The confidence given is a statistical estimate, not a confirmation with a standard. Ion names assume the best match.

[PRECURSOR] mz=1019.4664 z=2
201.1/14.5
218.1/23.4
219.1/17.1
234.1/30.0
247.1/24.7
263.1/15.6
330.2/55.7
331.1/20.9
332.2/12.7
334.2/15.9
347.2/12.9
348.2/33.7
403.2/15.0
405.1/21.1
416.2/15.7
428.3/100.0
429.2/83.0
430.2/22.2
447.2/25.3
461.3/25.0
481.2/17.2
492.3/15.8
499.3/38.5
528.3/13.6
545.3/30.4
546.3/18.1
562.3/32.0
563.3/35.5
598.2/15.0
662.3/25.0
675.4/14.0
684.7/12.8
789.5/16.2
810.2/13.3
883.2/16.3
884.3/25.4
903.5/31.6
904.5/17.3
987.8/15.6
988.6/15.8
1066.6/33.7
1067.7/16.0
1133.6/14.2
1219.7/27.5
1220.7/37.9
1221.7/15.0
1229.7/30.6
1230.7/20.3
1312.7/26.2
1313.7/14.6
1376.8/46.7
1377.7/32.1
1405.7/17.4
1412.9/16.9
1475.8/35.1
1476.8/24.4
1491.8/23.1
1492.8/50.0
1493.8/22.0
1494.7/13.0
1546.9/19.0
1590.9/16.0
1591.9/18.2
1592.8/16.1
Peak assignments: 234.1 y2; 347.2 y3; 405.1 b4; 461.3 y4; 492.3 b5; 545.3 b6-H2O or y5-NH3; 562.3 y5; 563.3 b6; 662.3 b7; 675.4 y6; 789.5 y7; 903.5 y8; 904.5 y8 13C; 1066.6 y9; 1067.7 y9 13C; 1229.7 y10; 1230.7 y10 13C; 1376.8 y11; 1377.7 y11 13C; 1475.8 y12; 1476.8 y12 13C; 1546.9 y13
Match: AAM[Oxidation]DSAVM[Oxidation]YYNNLTNISK, 0.99
Formula: C86H136N22O31S2; Theoretical neutral mass: 2036.9183 Da; Bond coverage: 13 of 17; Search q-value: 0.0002; Taxon: Ruminiclostridium cellulolyticum; Measured neutral mass: 2036.918 Da

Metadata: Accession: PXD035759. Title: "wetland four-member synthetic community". The sample: organism: Ruminiclostridium cellulolyticum + Desulfovibrio vulgaris + Methanospirillum hungatei + Methanosaeta concilii; strain: H10 + Hildenborough + JF-1 + GP6; material: cells (quad-culture cell pellet); medium: modified VM medium with 10 g/L cellulose. The proteins were cleaved with trypsin. The instrument in this experiment was LTQ Orbitrap Elite; ions were fragmented by HCD. Fragment masses are of low resolution, good to about 0.5 m/z.